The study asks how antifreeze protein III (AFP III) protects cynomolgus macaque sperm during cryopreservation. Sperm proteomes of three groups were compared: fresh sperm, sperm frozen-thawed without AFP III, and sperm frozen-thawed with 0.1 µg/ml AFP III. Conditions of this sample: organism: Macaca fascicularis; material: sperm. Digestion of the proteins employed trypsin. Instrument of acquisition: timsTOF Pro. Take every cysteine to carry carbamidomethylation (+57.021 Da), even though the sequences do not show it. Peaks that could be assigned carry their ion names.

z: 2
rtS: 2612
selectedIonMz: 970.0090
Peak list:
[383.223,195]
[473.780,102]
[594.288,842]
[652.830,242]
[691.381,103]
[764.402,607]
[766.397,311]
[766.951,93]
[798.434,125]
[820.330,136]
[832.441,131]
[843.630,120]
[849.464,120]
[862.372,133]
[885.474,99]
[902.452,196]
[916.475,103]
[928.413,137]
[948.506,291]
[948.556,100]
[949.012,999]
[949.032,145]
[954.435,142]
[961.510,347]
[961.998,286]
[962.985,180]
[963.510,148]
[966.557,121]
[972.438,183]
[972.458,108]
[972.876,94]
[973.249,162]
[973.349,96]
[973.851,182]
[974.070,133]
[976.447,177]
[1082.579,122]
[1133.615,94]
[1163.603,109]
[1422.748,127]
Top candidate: unidentified
Precursor neutral mass: 1938.003 Da